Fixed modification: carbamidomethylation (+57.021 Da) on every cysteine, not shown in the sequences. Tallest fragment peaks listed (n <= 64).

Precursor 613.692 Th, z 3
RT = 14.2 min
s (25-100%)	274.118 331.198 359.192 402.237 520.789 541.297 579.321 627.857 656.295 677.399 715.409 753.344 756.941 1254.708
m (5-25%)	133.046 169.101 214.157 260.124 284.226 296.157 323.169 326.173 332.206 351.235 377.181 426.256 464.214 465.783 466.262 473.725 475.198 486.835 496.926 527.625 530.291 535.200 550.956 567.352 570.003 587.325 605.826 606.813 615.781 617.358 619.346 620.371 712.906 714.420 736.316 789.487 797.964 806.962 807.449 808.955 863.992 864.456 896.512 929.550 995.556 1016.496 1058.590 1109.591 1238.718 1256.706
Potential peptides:
#1 LLTSAVPVESKPSKPSAK, near certain
Molecular formula: C82H143N21O26
Calculated mass: 1838.0513 Da
Explained intensity: 43%
Cleavages seen: 10 of 17
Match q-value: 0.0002
Fragment ions: 260.124 = TSA internal; 326.173 = PVE internal; 359.192 = TSAV internal; 402.237 = y4; 520.789 = y10-H2O(2+); 541.297 = PVESK internal; 567.352 = b6-H2O; 579.321 = y11(2+); 617.358 = y6; 619.346 = y12-NH3(2+); 627.857 = y12(2+); 677.399 = y13(2+); 712.906 = y14(2+); 714.420 = y7; 797.964 = y16-H2O(2+); 806.962 = y16(2+); 929.550 = y9; 1058.590 = y10; 1254.708 = y12

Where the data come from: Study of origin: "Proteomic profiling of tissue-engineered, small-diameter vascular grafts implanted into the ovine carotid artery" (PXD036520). Sample species: Ovis aries. Peptides were generated by digestion with trypsin. Measurements were performed with timsTOF Pro as the instrument.